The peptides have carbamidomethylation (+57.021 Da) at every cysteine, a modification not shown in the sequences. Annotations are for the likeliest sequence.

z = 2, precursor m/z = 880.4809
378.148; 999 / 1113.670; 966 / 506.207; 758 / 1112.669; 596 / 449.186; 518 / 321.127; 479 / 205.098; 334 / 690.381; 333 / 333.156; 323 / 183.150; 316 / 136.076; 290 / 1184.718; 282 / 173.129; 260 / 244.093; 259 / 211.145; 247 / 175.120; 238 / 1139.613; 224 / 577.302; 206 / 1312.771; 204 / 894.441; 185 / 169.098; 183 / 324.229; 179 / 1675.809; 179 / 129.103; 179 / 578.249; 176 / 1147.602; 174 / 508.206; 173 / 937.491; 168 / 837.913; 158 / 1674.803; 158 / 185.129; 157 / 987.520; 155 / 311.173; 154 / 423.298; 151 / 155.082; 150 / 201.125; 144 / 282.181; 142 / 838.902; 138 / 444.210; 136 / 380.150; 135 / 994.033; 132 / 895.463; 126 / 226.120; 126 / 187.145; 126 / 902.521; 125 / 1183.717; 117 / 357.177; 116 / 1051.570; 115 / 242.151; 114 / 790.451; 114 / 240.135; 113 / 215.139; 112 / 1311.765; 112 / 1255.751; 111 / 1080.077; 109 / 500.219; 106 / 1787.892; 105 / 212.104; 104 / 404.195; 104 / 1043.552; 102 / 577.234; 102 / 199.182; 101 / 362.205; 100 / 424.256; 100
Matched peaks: y1-H2O+ (129.103), int(AAP) (240.135), int(API) (282.181), b2+ (321.127), int(PIL) (324.229), int(FGAG) (333.156), y3+ (362.205), b3+ (378.148), int(PILV) (423.298), b4+ (449.186), b5+ (506.207), y6+ (690.381), y10+ (1112.669), y11+ (1183.717), y13+ (1311.765)
Assignment: (ac)-MFGAGAAPILVLSQNTK
Posterior probability: 99%
Mods: acetylation on the N-terminus | Elemental formula: C79H130N20O23S | Calculated mass: 1758.9338 Da | Observed mass: 1758.947 Da | Residues the ladder does not order: M1-F2, P8-V11, L12-Q14, N15-K17

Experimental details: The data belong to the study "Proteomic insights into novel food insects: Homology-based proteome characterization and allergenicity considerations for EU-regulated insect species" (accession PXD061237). Dried whole insects milled to powder; heterogeneous phase digestion with trypsin after TCEP reduction and IAA alkylation; nano-HPLC C18 (short 12 min or long 92 min gradient), Q Exactive DDA top 10. Recorded for this sample: material: dried whole insect powder. The protease used was trypsin. MS used: Q Exactive HF.